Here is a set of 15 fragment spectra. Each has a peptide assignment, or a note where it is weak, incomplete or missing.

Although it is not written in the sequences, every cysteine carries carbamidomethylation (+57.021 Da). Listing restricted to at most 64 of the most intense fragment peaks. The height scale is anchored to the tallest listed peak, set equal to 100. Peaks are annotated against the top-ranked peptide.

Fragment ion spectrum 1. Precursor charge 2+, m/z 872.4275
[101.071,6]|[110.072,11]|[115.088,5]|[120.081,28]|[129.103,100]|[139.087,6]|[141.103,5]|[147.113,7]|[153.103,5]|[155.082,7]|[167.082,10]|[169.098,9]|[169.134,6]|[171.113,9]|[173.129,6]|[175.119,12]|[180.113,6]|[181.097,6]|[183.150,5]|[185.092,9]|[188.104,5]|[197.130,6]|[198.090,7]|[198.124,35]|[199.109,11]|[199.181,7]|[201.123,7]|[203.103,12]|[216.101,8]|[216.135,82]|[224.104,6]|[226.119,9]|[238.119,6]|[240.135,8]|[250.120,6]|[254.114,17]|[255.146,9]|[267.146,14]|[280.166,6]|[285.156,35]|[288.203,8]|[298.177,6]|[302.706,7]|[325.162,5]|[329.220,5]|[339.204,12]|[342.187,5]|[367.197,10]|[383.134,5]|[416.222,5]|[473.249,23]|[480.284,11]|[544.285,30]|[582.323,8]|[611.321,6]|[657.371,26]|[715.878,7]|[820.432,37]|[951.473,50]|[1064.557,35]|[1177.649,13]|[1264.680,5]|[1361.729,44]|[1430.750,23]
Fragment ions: 203.103 = y2 +PS | 416.222 = y4 +GR | 473.249 = y5 +G | 544.285 = y6 +A | 657.371 = y7 +L | 820.432 = y8 +Y | 951.473 = y9 +M | 1064.557 = y10 +L | 1177.649 = y11 +L | 1264.680 = y12 +S | 1361.729 = y13 +P | 216.135 = b2 +SK | 383.134 = b3 +S(ph) | 185.092 = y2-H2O | 1430.750 = y14-H3PO4 | 715.878 = y14-H3PO4++ | 198.124 = b2-H2O | 199.109 = b2-NH3 | 285.156 = b3-H3PO4 | 582.323 = b6-H3PO4 | 173.129 = internal SL-CO | 201.123 = internal SL | 280.166 = internal PSL-H2O | 298.177 = internal PSL | 342.187 = internal AGGR
Hits:
  SKS(ph)PSLLMYLAGGRPS (99%)
Molecular formula: C73H123N20O25PS | Theoretical neutral mass: 1742.8427 Da | Backbone bonds with an ion: 12 of 15 | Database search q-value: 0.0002 | Measured neutral mass: 1742.840 Da

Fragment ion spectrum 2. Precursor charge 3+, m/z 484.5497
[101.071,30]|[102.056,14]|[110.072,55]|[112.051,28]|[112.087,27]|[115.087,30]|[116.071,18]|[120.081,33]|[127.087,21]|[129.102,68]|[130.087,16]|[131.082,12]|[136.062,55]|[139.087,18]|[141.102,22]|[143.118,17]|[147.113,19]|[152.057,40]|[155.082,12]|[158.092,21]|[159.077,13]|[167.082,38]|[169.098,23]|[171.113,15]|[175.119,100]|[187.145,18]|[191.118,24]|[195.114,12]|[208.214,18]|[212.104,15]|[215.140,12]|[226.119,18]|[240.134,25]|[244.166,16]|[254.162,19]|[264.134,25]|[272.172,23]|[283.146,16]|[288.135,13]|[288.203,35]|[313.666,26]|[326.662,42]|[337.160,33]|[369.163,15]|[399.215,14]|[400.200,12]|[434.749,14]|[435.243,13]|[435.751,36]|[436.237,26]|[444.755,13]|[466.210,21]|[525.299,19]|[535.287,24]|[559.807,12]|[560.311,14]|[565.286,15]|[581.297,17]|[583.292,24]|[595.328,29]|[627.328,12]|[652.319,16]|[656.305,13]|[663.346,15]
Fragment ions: 175.119 = y1 +R | 535.287 = y5 | 663.346 = y6 +Q | 158.092 = y1-NH3 | 369.163 = b4-H3PO4 | 466.210 = b5-H3PO4 | 101.071 = imm(Q) | 112.087 = imm(R-NH3)
Hits:
  AMS(ph)PPPQQSATTR (90%)
Molecular formula: C56H95N18O23PS | Theoretical neutral mass: 1450.6276 Da | Backbone bonds with an ion: 3 of 12 | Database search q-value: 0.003 | Measured neutral mass: 1450.627 Da

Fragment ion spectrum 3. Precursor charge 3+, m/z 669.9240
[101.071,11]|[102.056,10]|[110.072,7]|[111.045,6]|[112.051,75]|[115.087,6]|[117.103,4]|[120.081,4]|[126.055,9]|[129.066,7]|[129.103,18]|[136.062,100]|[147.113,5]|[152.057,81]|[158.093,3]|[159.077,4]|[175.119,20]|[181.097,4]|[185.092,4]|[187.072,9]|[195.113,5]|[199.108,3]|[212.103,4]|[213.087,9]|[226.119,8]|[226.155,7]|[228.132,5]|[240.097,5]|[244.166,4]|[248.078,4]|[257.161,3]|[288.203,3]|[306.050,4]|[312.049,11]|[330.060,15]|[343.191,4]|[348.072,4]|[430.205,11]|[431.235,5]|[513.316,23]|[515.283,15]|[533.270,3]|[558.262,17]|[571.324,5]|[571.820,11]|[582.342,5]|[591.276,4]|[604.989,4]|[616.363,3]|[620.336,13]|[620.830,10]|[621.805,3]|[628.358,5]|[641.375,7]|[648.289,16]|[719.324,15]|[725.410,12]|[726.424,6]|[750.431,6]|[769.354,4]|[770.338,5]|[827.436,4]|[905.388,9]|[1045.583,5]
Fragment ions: 175.119 = y1 +R | 431.235 = y3 +QQ | 648.289 = y5 +GC | 719.324 = y6 +A | 905.388 = y8 +GE | 158.093 = y1-NH3 | 101.071 = imm(Q) | 102.056 = imm(E) | 120.081 = imm(F)
Hits:
  TDSGFGS(ph)ENGAGEAGCQQR (40%)
  TDS(ph)GFGSENGAGEAGCQQR (30%)
  T(ph)DSGFGSENGAGEAGCQQR (20%)
Measured neutral mass: 2006.750 Da

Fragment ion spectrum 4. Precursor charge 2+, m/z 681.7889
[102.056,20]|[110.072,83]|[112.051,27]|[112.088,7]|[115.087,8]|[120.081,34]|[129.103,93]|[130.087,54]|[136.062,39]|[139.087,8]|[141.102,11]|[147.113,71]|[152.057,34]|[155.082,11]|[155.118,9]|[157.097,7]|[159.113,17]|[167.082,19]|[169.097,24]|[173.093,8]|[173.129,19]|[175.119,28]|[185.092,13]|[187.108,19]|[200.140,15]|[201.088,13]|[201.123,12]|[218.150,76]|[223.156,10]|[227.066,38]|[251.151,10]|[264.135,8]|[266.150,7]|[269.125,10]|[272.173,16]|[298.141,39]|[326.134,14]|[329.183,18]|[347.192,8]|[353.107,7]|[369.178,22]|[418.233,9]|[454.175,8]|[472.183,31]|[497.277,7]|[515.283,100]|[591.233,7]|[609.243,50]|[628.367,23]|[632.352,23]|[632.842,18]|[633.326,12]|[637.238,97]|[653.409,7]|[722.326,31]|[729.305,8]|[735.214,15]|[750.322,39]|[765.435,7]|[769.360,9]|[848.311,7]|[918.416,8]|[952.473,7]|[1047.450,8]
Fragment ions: 147.113 = y1 +K | 218.150 = y2 +A | 347.192 = y3 +E | 418.233 = y4 +A | 515.283 = y5 +P | 628.367 = y6 +I | 227.066 = b2 +(pyro)-QD | 735.214 = b6 | 129.103 = y1-H2O | 130.087 = y1-NH3 | 200.140 = y2-H2O | 201.123 = y2-NH3 | 329.183 = y3-H2O | 497.277 = y5-H2O | 353.107 = b4-H3PO4 | 637.238 = b6-H3PO4 | 750.322 = b7-H3PO4 | 918.416 = b9-H3PO4 | 1047.450 = b10-H3PO4 | 141.102 = internal PA-CO | 169.097 = internal PA | 173.093 = internal AE-CO | 201.088 = internal AE | 223.156 = internal HI-CO | 251.151 = internal HI | 298.141 = internal PAE | 369.178 = internal PAEA | 102.056 = imm(E) | 110.072 = imm(H) | 120.081 = imm(F)
Hits:
  (pyro)-QDGS(ph)FHIPAEAK (99%)
Molecular formula: C57H84N15O22P | Theoretical neutral mass: 1361.5653 Da | Backbone bonds with an ion: 7 of 11 | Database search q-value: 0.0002 | Measured neutral mass: 1361.563 Da

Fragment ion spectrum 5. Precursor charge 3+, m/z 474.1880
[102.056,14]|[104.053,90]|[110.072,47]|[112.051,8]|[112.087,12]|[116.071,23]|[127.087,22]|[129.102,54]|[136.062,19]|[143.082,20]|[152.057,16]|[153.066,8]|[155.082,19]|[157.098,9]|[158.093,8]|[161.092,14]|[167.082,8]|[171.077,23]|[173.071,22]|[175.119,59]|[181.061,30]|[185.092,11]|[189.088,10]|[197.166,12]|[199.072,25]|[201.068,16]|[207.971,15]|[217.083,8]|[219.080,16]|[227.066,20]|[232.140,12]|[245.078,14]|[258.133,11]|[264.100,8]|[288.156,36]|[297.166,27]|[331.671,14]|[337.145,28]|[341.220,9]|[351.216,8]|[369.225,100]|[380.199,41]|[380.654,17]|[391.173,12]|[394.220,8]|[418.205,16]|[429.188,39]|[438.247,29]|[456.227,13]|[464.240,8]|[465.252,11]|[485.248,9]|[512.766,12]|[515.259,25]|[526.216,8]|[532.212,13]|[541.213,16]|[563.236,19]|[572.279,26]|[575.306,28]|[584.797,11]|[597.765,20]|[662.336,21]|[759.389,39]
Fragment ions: 175.119 = y1 +R | 369.225 = y3 +PP | 337.145 = y5++ +HS(ph) | 429.188 = y7++ +PS | 245.078 = b2 +ED | 158.093 = y1-NH3 | 351.216 = y3-H2O | 438.247 = y4-H3PO4 | 575.306 = y5-H3PO4 | 288.156 = y5-H3PO4++ | 662.336 = y6-H3PO4 | 331.671 = y6-H3PO4++ | 759.389 = y7-H3PO4 | 380.199 = y7-H3PO4++ | 227.066 = b2-H2O | 526.216 = b10-H3PO4++ | 102.056 = a1 | 217.083 = a2 | 157.098 = internal PS-CO | 161.092 = internal ST-CO | 167.082 = internal PS-H2O | 171.077 = internal ST-H2O | 185.092 = internal PS | 189.088 = internal ST | 201.068 = internal MS-H2O | 219.080 = internal MS | 104.053 = imm(M) | 110.072 = imm(H) | 112.087 = imm(R-NH3)
Hits:
  EDMSTPSHS(ph)PPR (99%)
Molecular formula: C54H86N17O24PS | Theoretical neutral mass: 1419.5490 Da | Backbone bonds with an ion: 5 of 11 | Measured neutral mass: 1419.542 Da

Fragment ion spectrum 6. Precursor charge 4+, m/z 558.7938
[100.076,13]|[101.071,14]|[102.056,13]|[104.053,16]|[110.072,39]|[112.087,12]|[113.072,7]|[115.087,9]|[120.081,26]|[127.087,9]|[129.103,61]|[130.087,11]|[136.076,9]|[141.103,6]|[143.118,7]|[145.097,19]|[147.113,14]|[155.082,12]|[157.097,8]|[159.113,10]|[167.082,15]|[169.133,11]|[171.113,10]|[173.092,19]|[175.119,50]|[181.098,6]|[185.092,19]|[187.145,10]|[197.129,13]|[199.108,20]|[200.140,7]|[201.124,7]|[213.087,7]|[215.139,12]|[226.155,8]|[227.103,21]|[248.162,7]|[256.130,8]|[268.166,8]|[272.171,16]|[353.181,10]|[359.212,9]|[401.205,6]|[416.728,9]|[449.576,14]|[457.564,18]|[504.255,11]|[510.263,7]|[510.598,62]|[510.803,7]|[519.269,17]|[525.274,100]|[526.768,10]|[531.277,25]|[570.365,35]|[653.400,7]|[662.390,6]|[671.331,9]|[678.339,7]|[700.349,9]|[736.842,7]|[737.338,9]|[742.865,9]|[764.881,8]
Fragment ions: 147.113 = y1 +K | 248.162 = y2 +T | 570.365 = y5 +PPK | 173.092 = b2 +AT | 401.205 = b4 +LD | 129.103 = y1-H2O | 130.087 = y1-NH3 | 653.400 = y6-H3PO4 | 416.728 = y7-H2O++ | 155.082 = b2-H2O | 268.166 = b3-H2O | 145.097 = a2 | 102.056 = imm(E)
Hits:
  ATLDPEPSVSSVAKVT(ph)PPKTK (40%)
  ATLDPEPS(ph)VSSVAKVTPPKTK (25%)
  ATLDPEPSVS(ph)SVAKVTPPKTK (15%)
  ATLDPEPSVSS(ph)VAKVTPPKTK (10%)
Measured neutral mass: 2231.146 Da

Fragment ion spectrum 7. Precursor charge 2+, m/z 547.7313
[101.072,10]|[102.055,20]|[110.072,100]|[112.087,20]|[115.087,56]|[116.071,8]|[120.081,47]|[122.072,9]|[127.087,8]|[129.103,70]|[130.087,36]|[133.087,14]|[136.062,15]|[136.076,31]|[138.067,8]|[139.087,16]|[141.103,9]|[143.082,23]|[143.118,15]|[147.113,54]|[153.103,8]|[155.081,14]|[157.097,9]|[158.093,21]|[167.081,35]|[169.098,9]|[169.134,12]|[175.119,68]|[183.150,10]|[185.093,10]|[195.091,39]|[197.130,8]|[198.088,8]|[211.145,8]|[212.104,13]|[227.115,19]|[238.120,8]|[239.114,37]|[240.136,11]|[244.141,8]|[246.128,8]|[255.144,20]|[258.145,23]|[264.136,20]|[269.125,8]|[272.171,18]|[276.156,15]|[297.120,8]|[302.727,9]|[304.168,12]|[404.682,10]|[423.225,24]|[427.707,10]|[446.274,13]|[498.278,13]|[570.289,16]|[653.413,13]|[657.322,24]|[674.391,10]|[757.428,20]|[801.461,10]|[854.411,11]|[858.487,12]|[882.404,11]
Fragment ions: 147.113 = y1 +K | 276.156 = y2 +E | 423.225 = y3 +F | 570.289 = y4 +F | 657.322 = y5 +S | 143.082 = b2 +AA | 129.103 = y1-H2O | 130.087 = y1-NH3 | 258.145 = y2-H2O | 854.411 = y7-H3PO4 | 427.707 = y7-H3PO4++ | 212.104 = b3-H3PO4 | 115.087 = a2 | 101.072 = imm(Q) | 102.055 = imm(E) | 120.081 = imm(F)
Hits:
  AAS(ph)QSFFEK (99%)
Molecular formula: C46H68N11O18P | Theoretical neutral mass: 1093.4481 Da | Backbone bonds with an ion: 6 of 8 | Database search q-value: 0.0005 | Measured neutral mass: 1093.448 Da

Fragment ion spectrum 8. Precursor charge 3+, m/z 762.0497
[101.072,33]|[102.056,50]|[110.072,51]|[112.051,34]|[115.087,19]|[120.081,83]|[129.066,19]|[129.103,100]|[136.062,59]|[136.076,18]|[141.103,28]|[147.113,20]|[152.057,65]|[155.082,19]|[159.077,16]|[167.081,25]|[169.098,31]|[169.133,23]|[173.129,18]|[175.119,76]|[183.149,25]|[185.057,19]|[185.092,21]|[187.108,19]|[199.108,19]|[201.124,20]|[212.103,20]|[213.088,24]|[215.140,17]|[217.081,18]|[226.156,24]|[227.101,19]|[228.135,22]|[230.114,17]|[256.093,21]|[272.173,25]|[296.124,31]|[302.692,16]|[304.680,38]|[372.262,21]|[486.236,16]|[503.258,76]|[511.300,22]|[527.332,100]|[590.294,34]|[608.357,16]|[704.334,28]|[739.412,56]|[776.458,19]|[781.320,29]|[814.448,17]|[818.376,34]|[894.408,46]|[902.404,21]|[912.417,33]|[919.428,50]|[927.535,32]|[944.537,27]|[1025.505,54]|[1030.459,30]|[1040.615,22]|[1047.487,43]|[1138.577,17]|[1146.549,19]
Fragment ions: 175.119 = y1 +R | 503.258 = y5 | 590.294 = y6 +S | 704.334 = y7 +N | 818.376 = y8 +N | 919.428 = y9 +T | 1047.487 = y10 +Q | 1146.549 = y11 +V | 912.417 = b8 | 1025.505 = b9 +L | 1138.577 = b10 +L | 486.236 = y5-NH3 | 902.404 = y9-NH3 | 1030.459 = y10-NH3 | 781.320 = b7-H2O | 814.448 = b8-H3PO4 | 894.408 = b8-H2O | 927.535 = b9-H3PO4 | 1040.615 = b10-H3PO4 | 101.072 = imm(Q)
Hits:
  RLSS(ph)TSSLLLVQTNNSPGSSR (30%)
  RLS(ph)STSSLLLVQTNNSPGSSR (30%)
  RLSST(ph)SSLLLVQTNNSPGSSR (20%)
  RLSSTS(ph)SLLLVQTNNSPGSSR (15%)
Measured neutral mass: 2283.127 Da

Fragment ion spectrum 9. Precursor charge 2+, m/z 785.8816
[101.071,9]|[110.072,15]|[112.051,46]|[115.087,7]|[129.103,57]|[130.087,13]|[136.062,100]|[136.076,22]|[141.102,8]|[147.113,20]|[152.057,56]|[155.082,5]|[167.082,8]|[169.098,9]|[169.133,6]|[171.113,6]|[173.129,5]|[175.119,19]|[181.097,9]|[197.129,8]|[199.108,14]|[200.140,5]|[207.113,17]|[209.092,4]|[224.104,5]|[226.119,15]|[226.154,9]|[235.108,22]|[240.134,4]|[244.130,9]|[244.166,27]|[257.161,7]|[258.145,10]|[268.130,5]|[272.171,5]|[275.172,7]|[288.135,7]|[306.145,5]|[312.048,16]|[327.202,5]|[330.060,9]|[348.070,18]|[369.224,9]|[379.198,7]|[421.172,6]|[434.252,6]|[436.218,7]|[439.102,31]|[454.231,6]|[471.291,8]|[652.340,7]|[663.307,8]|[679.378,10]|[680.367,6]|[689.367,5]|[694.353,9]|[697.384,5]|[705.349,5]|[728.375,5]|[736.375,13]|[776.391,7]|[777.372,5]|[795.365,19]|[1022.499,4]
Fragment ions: 147.113 = y1 +K | 244.166 = y2 +P | 795.365 = y7 | 1022.499 = y9 +NI | 235.108 = b2 +YA | 306.145 = b3 +A | 421.172 = b4 +D | 663.307 = b6 +KN | 776.391 = b7 +I | 129.103 = y1-H2O | 130.087 = y1-NH3 | 226.154 = y2-H2O | 327.202 = y3-H3PO4 | 697.384 = y7-H3PO4 | 288.135 = b3-H2O | 207.113 = a2 | 777.372 = parent-NH3++ | 136.076 = imm(Y)
Hits:
  YAADKNIPVSST(ph)PK (60%)
  YAADKNIPVSS(ph)TPK (20%)
  YAADKNIPVS(ph)STPK (15%)
Measured neutral mass: 1569.749 Da

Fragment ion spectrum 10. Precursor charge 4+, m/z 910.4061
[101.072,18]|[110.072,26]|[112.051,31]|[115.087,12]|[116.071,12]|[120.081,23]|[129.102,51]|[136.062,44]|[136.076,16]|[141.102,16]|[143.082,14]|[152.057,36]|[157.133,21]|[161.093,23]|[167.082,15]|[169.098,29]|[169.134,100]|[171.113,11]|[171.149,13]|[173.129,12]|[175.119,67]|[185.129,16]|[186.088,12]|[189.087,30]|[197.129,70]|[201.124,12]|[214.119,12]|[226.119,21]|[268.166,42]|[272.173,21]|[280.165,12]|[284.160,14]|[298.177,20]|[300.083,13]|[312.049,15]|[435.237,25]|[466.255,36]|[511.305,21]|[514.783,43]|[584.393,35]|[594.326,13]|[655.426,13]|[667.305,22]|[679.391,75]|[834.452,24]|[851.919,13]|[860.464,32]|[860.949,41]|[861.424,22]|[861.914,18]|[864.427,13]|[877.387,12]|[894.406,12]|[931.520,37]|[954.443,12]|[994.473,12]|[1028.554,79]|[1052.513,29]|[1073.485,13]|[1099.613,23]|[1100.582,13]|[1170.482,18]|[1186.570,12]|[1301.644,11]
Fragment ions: 175.119 = y1 +R | 435.237 = y3 +PY | 834.452 = y7 | 466.255 = y8++ +P | 1028.554 = y9 +P | 514.783 = y9++ | 1301.644 = y12 +SDA | 954.443 = y18++ | 1052.513 = y20++ +PV | 226.119 = b2-H2O | 667.305 = b6-H3PO4 | 1170.482 = b11-H3PO4 | 268.166 = internal APV | 280.165 = internal PVT-H2O | 298.177 = internal PVT | 594.326 = internal PPPSSK | 101.072 = imm(Q) | 136.076 = imm(Y)
Hits:
  DKES(ph)PQPS(ph)PAAPVAPVTADTSMSDAPPPSSKPYR (90%)
Molecular formula: C150H238N40O59P2S | Theoretical neutral mass: 3637.6049 Da | Backbone bonds with an ion: 8 of 33 | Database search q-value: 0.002 | Measured neutral mass: 3637.595 Da

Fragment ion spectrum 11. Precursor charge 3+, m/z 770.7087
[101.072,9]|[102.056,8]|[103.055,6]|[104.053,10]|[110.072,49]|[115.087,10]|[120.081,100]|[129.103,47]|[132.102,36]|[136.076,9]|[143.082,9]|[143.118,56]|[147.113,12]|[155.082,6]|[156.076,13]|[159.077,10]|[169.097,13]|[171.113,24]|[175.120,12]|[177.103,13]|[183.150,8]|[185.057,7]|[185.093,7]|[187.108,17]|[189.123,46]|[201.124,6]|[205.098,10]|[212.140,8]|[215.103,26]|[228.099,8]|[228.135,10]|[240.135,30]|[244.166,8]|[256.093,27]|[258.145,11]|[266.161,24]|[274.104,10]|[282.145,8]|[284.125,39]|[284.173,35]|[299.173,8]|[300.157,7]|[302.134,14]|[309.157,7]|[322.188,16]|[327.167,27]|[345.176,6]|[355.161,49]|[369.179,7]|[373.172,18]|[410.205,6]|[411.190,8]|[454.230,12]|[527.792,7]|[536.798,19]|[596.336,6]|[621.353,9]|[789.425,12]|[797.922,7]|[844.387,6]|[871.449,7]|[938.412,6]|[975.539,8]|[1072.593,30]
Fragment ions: 147.113 = y1 +K | 284.173 = y2 +H | 621.353 = y5 +SHI | 975.539 = y8 +PKE | 1072.593 = y9 +P | 536.798 = y9++ | 215.103 = b2 +VD | 302.134 = b3 +S | 373.172 = b4 +A | 129.103 = y1-H2O | 266.161 = y2-H2O | 527.792 = y9-H2O++ | 284.125 = b3-H2O | 355.161 = b4-H2O | 454.230 = b5-H2O | 187.108 = a2 | 345.176 = a4 | 240.135 = internal SAV-H2O | 256.093 = internal DSA-H2O | 258.145 = internal SAV | 274.104 = internal DSA | 282.145 = internal GLE-H2O | 299.173 = internal AVQ | 300.157 = internal GLE | 101.072 = imm(Q) | 102.056 = imm(E) | 110.072 = imm(H)
Hits:
  VDSAVQGLEATS(ph)PPKESHIHK (75%)
  VDSAVQGLEAT(ph)SPPKESHIHK (10%)
Measured neutral mass: 2309.104 Da

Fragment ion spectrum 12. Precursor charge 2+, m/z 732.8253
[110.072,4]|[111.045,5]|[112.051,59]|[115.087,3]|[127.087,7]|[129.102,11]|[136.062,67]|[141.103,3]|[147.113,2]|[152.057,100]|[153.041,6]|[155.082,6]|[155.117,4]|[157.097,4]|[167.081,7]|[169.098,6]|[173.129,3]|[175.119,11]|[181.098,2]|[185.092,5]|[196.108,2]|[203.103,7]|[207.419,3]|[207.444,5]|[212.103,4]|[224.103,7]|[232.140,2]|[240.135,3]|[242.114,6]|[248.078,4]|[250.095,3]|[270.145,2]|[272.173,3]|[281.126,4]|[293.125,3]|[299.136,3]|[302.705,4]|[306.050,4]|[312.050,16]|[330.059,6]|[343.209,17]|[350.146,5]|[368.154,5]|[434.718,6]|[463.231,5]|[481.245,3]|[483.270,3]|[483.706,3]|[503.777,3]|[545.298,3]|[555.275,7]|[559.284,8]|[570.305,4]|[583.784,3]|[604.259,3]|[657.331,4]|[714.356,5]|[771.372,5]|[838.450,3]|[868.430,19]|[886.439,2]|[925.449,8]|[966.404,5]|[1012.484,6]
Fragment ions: 175.119 = y1 +R | 343.209 = y3 +PA | 966.404 = y10 | 483.706 = y10++ | 604.259 = y13++ +PSG | 483.270 = y5-H3PO4 | 570.305 = y6-H3PO4 | 657.331 = y7-H3PO4 | 714.356 = y8-H3PO4 | 771.372 = y9-H3PO4 | 868.430 = y10-H3PO4 | 434.718 = y10-H3PO4++ | 925.449 = y11-H3PO4 | 463.231 = y11-H3PO4++ | 1012.484 = y12-H3PO4 | 555.275 = y13-H3PO4++ | 583.784 = y14-H3PO4++ | 240.135 = b3-H2O | 481.245 = b6-H2O | 173.129 = a2 | 212.103 = internal GPG | 224.103 = internal SGP-H2O | 242.114 = internal SGP | 299.136 = internal GPSG
Hits:
  LSGPSGPGGSSAS(ph)PAR (90%)
  LSGPSGPGGSS(ph)ASPAR (5%)
Molecular formula: C56H94N19O25P | Theoretical neutral mass: 1463.6406 Da | Backbone bonds with an ion: 4 of 15 | Measured neutral mass: 1463.636 Da

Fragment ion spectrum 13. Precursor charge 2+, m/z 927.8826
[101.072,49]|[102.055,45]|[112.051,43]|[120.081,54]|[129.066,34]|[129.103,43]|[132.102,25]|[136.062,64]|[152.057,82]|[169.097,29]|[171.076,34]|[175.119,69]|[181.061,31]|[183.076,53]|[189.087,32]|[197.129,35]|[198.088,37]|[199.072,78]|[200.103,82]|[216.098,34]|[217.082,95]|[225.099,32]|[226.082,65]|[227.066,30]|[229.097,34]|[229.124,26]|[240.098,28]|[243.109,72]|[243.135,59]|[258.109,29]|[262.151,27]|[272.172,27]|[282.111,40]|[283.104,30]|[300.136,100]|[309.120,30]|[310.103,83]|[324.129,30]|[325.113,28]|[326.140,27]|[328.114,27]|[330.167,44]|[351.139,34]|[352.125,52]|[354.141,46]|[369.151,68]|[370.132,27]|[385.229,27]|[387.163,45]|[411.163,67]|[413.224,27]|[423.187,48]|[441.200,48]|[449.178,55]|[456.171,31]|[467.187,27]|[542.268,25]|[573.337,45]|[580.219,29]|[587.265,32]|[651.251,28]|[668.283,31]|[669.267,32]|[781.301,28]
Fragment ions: 132.102 = y1 +L | 243.109 = b2 +QN | 300.136 = b3 +G | 387.163 = b4 +S | 243.135 = y2-H2O | 330.167 = y3-H3PO4 | 587.265 = y6-H3PO4 | 225.099 = b2-H2O | 226.082 = b2-NH3 | 283.104 = b3-NH3 | 369.151 = b4-H2O | 370.132 = b4-NH3 | 467.187 = b5-NH3 | 668.283 = b7-H2O | 669.267 = b7-NH3 | 101.072 = a1 | 240.098 = internal GAE-H2O | 258.109 = internal GAE | 413.224 = internal PMAI | 542.268 = internal PMAIE | 102.055 = imm(E)
Hits:
  QNGSPMAIEQNGAES(ph)EL (90%)
Molecular formula: C71H116N21O33PS | Theoretical neutral mass: 1853.7503 Da | Backbone bonds with an ion: 4 of 16 | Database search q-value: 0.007 | Measured neutral mass: 1853.751 Da

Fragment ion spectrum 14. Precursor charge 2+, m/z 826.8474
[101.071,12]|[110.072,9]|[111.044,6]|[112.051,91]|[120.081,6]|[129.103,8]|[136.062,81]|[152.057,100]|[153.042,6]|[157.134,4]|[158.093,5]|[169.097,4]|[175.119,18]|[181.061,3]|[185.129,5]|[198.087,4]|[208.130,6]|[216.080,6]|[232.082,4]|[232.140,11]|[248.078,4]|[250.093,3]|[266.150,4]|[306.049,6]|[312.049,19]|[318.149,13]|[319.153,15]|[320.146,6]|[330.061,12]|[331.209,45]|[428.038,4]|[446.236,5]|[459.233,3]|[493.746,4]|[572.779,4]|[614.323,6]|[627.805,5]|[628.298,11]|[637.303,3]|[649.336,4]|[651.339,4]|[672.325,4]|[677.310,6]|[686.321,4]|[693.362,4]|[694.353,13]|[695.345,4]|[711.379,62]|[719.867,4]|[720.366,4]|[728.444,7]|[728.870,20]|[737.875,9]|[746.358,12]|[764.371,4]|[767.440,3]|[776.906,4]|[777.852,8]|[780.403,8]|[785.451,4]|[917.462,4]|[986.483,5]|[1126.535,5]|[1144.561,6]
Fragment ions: 175.119 = y1 +R | 232.140 = y2 +G | 331.209 = y3 +V | 446.236 = y4 +D | 614.323 = y6 +PA | 711.379 = y7 +P | 185.129 = b2 +LA | 158.093 = y1-NH3 | 693.362 = y7-H2O | 694.353 = y7-NH3 | 780.403 = y8-H3PO4 | 917.462 = y9-H3PO4 | 459.233 = y9-H3PO4++ | 157.134 = a2 | 777.852 = parent-H3PO4++ | 266.150 = internal PPA | 101.071 = imm(Q) | 110.072 = imm(H)
Hits:
  LAQS(ph)ASHS(ph)PPADVGR (65%)
  LAQSAS(ph)HS(ph)PPADVGR (30%)
Measured neutral mass: 1651.680 Da

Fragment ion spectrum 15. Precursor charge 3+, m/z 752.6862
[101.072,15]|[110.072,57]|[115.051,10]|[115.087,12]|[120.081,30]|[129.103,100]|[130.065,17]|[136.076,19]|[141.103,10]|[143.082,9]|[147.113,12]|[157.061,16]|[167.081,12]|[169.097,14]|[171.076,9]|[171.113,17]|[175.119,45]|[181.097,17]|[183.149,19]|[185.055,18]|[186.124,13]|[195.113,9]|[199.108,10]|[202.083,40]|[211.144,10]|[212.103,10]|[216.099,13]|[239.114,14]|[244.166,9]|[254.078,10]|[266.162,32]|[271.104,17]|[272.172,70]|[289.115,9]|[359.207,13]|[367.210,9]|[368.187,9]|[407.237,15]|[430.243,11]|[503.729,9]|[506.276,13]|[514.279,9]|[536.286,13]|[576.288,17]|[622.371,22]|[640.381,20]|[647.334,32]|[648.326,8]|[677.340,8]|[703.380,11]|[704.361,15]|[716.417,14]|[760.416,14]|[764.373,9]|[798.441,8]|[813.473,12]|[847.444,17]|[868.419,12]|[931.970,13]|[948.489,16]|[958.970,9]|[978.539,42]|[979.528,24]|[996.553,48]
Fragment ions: 175.119 = y1 +R | 272.172 = y2 +P | 359.207 = y3 +S | 430.243 = y4 +A | 640.381 = y6 +PL | 798.441 = y8 +GT | 996.553 = y10 +PT | 202.083 = b2 +SN | 289.115 = b3 +S | 622.371 = y6-H2O | 978.539 = y10-H2O | 979.528 = y10-NH3 | 185.055 = b2-NH3 | 271.104 = b3-H2O | 171.113 = internal PT-CO | 181.097 = internal PT-H2O | 183.149 = internal PL-CO | 199.108 = internal PT | 211.144 = internal PL | 216.099 = internal SQ | 239.114 = internal TH | 266.162 = internal HK | 367.210 = internal THK | 514.279 = internal FTHK | 101.072 = imm(Q) | 110.072 = imm(H) | 120.081 = imm(F) | 136.076 = imm(Y)
Hits:
  SNSQS(ph)YFTHKPTGTPLASPR (50%)
  SNSQSYFT(ph)HKPTGTPLASPR (25%)
  SNSQSY(ph)FTHKPTGTPLASPR (10%)
  SNS(ph)QSYFTHKPTGTPLASPR (5%)
Measured neutral mass: 2255.037 Da

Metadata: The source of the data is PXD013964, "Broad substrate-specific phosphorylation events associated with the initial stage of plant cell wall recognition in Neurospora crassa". The biological source of the sample is Neurospora crassa. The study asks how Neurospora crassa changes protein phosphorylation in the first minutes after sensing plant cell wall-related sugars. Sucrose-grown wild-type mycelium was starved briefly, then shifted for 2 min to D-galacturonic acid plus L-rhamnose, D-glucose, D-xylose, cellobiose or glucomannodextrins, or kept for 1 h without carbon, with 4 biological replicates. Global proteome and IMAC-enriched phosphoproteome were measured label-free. Digestion: trypsin. Source instrument: Q Exactive.